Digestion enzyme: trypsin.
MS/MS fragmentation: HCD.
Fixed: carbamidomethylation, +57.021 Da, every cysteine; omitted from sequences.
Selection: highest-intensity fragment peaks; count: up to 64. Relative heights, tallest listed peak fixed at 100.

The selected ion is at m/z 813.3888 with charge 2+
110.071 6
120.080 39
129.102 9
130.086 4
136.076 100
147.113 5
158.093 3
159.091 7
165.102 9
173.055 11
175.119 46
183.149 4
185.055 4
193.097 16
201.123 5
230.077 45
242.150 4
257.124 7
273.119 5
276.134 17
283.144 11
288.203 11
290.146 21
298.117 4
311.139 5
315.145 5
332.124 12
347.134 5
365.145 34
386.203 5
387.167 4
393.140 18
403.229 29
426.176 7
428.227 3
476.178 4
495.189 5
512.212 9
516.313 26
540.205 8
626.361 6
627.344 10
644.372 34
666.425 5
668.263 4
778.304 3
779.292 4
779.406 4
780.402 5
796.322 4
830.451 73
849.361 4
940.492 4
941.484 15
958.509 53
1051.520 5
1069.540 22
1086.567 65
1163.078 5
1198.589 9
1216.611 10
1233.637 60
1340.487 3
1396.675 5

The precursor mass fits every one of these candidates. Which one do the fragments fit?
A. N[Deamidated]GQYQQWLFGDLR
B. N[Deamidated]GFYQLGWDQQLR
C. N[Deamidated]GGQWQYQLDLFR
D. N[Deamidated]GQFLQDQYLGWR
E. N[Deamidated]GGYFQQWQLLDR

E = N[Deamidated]GGYFQQWQLLDR. Compare the matched b and y ions: 4 for A, 3 for B, 4 for C, 2 for D and 15 for E.

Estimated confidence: 99%
Fragment annotation: 136.076 -> Imm-Y, 830.451 -> y6, 1086.567 -> y8, 1233.637 -> y9, 958.509 -> y7, 175.119 -> y1, 230.077 -> b3, 120.080 -> Imm-F, 365.145 -> a4, 644.372 -> y5, 403.229 -> y3, 516.313 -> y4, 1069.540 -> y8-NH3, 290.146 -> y2, 393.140 -> b4, 276.134 -> int. FQ, 941.484 -> y7-NH3, 283.144 -> int. YF-CO, 173.055 -> b2, 627.344 -> y5-NH3, 1216.611 -> y9-NH3, 512.212 -> a5, 540.205 -> b5, 159.091 -> Imm-W, 257.124 -> int. QQ, 626.361 -> y5-H2O, 315.145 -> int. QW, 311.139 -> int. YF, 273.119 -> y2-NH3, 386.203 -> y3-NH3, 779.292 -> b7-NH3, 796.322 -> b7, 668.263 -> b6, 940.492 -> y7-H2O, 242.150 -> int. QL, 428.227 -> int. WQL, 158.093 -> y1-NH3